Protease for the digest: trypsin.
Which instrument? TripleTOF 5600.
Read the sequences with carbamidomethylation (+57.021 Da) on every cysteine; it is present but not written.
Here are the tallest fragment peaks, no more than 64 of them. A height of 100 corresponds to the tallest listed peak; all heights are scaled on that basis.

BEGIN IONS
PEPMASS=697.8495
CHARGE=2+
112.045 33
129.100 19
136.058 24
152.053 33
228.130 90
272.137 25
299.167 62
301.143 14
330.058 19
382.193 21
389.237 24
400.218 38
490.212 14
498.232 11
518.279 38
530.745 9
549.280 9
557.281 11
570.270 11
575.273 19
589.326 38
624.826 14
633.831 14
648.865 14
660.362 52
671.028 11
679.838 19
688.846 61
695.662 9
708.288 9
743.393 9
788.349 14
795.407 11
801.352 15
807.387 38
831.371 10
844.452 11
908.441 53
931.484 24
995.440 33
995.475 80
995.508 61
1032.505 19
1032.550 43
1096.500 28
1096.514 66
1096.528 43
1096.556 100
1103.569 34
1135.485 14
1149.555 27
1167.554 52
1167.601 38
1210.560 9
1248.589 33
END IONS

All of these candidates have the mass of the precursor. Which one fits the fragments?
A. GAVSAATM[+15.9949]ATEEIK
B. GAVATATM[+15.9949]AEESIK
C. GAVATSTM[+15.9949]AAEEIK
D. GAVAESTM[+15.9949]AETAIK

C. Matches among the b and y ions: 6 for A, 9 for B, 15 for C and 6 for D.

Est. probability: 0.99
Annotated peaks:
y3	389.237
y4	518.279
y5	589.326
y6	660.362
y7	807.387
y8	908.441
y9	995.475
y9^2	498.232
y10	1096.514
y11	1167.554
b3	228.130
b4	299.167
b5	400.218
b12	1135.485
b13	1248.589
y7-CH4SO	743.393
y11-H2O	1149.555
y11-H2O^2	575.273
b9-H2O	788.349
precursor-H2O^2	688.846